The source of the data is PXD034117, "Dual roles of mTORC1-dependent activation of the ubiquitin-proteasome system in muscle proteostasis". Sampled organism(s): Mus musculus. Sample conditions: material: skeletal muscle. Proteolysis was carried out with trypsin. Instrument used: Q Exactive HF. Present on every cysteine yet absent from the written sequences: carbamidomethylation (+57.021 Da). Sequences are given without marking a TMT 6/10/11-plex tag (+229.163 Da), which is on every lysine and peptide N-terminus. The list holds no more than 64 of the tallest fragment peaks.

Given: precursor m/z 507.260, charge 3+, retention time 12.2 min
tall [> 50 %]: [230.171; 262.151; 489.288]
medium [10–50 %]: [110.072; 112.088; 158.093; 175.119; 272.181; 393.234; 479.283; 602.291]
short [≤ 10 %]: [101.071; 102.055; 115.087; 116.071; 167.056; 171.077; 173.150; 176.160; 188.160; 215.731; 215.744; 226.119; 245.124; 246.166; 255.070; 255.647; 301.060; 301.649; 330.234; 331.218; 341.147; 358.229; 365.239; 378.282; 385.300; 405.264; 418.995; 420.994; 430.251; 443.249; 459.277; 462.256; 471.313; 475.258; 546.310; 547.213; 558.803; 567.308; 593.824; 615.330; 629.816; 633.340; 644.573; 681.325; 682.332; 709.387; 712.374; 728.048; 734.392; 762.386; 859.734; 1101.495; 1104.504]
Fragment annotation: 175.12 -> y1 +R | 262.15 -> y2 +S | 602.29 -> y5 +PQD | 301.65 -> y5 2+ | 358.23 -> b1 +Q | 459.28 -> b2 +T | 546.31 -> b3 +S | 633.34 -> b4 +S | 762.39 -> b5 +E | 629.82 -> b9 2+ | 158.09 -> y1-NH3 | 245.12 -> y2-NH3 | 615.33 -> b4-H2O | 330.23 -> a1 | 734.39 -> a5 | 341.15 -> int PQD | 101.07 -> immonium Q | 102.06 -> immonium E | 112.09 -> immonium R-NH3 | 230.17 -> cleaved tag
Top candidate: QTSSERPQDSR, 99%
PTMs: only the fixed ones | Calculated mass: 1518.7589 Da | Explained intensity: 43% | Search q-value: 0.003 | Source protein: Palladin (Palld, Q9ET54) | Order not shown by the fragments: P7-D9